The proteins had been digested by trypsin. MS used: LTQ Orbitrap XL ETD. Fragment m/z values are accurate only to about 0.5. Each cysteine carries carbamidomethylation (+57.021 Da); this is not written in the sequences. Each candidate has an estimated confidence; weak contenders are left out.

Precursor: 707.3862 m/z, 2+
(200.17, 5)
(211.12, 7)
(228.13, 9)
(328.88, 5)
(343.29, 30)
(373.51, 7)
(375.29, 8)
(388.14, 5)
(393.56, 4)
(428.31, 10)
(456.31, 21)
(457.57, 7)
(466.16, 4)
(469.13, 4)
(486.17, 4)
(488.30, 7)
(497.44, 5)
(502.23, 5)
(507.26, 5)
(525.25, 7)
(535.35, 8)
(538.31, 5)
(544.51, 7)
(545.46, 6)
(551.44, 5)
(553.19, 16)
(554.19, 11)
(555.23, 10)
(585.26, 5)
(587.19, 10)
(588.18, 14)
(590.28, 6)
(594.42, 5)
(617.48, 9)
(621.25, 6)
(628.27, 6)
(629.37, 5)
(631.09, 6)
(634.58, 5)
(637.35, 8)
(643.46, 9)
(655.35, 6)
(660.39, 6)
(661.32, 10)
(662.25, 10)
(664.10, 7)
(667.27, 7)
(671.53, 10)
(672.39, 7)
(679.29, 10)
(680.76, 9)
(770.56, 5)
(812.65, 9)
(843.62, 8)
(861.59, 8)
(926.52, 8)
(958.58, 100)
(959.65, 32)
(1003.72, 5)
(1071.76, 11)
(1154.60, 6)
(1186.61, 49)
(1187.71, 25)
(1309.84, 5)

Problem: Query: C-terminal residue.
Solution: That is lysine (K).

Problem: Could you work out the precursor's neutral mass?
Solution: A neutral mass of 1412.758 Da follows from (m/z − 1.00728) × 2.

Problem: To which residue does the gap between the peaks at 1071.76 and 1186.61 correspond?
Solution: Gap: 114.85 | Match: aspartate (D) | Residue mass: 115.03

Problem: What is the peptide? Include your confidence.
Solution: NIDLPMLEIDLK
Estimated confidence: very high

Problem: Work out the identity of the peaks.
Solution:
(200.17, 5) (a2)
(211.12, 7) (b2-NH3)
(228.13, 9) (b2)
(328.88, 5) (?)
(343.29, 30) (b3)
(373.51, 7) (?)
(375.29, 8) (y3)
(388.14, 5) (?)
(393.56, 4) (?)
(428.31, 10) (a4)
(456.31, 21) (b4)
(457.57, 7) (?)
(466.16, 4) (?)
(469.13, 4) (?)
(486.17, 4) (?)
(488.30, 7) (y4)
(497.44, 5) (?)
(502.23, 5) (?)
(507.26, 5) (?)
(525.25, 7) (a5)
(535.35, 8) (b5-H2O)
(538.31, 5) (?)
(544.51, 7) (?)
(545.46, 6) (?)
(551.44, 5) (?)
(553.19, 16) (b5)
(554.19, 11) (?)
(555.23, 10) (?)
(585.26, 5) (?)
(587.19, 10) (?)
(588.18, 14) (?)
(590.28, 6) (?)
(594.42, 5) (?)
(617.48, 9) (y5)
(621.25, 6) (?)
(628.27, 6) (?)
(629.37, 5) (?)
(631.09, 6) (?)
(634.58, 5) (?)
(637.35, 8) (?)
(643.46, 9) (?)
(655.35, 6) (?)
(660.39, 6) (?)
(661.32, 10) (?)
(662.25, 10) (?)
(664.10, 7) (?)
(667.27, 7) (b6-NH3)
(671.53, 10) (?)
(672.39, 7) (?)
(679.29, 10) (?)
(680.76, 9) (?)
(770.56, 5) (?)
(812.65, 9) (?)
(843.62, 8) (y7-H2O)
(861.59, 8) (y7)
(926.52, 8) (b8)
(958.58, 100) (y8)
(959.65, 32) (y8 M+1)
(1003.72, 5) (?)
(1071.76, 11) (y9)
(1154.60, 6) (b10)
(1186.61, 49) (y10)
(1187.71, 25) (y10 M+1)
(1309.84, 5) (?)

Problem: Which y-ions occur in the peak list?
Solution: y3, y4, y5, y7, y8, y9 and y10.

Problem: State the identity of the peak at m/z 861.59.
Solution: The signal at m/z 861.59 is annotated y7: the last 7 residues (MLEIDLK), charge 1+.

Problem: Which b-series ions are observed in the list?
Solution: b2, b3, b4, b5, b8 and b10.

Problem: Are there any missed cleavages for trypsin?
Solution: Count: 0.